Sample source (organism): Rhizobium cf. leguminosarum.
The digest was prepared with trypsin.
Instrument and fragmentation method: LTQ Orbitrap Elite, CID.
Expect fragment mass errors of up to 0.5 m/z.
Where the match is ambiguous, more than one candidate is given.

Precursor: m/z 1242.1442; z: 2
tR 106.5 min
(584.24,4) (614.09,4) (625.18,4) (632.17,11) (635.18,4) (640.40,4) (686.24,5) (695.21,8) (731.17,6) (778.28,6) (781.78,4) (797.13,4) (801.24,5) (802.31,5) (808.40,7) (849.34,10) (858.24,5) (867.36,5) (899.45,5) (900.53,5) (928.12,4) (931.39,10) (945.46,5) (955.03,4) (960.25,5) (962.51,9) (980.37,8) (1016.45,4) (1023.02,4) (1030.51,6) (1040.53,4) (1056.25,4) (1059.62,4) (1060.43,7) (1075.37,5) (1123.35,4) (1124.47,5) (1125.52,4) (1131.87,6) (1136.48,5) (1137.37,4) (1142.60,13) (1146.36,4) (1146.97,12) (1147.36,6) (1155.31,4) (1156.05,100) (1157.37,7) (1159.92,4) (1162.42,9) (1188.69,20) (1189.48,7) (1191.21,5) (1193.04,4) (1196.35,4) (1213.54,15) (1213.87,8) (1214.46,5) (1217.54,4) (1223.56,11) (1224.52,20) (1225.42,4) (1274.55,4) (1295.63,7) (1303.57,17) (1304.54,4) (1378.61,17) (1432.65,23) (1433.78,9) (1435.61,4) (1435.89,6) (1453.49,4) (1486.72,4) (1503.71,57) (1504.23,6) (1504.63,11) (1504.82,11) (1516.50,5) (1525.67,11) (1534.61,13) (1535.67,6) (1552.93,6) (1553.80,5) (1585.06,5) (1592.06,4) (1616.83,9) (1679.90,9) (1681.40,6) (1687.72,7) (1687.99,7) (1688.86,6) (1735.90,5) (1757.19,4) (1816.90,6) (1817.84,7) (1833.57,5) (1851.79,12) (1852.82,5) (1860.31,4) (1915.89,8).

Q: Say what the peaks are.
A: 632.17 y6, 802.31 y8 +AV, 931.39 y9 +E, 1030.51 y10 +V, 1188.69 y12 +GT, 1303.57 y13 +D, 1432.65 y14 +E, 1503.71 y15 +A, 1616.83 y16 +I, 1687.72 y17 +A, 1816.90 y18 +E, 1915.89 y19 +V, 1156.05 y23^2, 867.36 b9, 980.37 b10 +I, 1295.63 b13 +AED, 1851.79 b19, 1486.72 y15-NH3, 1146.97 y23-H2O^2, 778.28 b8-H2O, 849.34 b9-H2O, 962.51 b10-H2O, 1162.42 b12-H2O, 1435.61 b15-H2O, 1534.61 b16-H2O, 1735.90 b18-NH3, 1304.54 y13 M+1, 1433.78 y14 M+1, 1817.84 y18 M+1, 1852.82 b19 M+1

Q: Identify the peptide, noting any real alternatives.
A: TAPGLQVEAIAEDGTVEAVSVIDAK
Certainty: almost certain, 99%

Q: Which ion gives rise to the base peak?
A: Peak m/z 1156.05 -> y23^2: the last 23 residues (PGLQVEAIAEDGTVEAVSVIDAK), charge 2+.

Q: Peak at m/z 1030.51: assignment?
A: m/z 1030.51, ion y10, the last 10 residues (VEAVSVIDAK), charge 1+.

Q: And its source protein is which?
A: gamma-glutamyl-gamma-aminobutyrate hydrolase (A4U53_04955, A0A179BI51, Rhizobium leguminosarum), residues 187 to 211.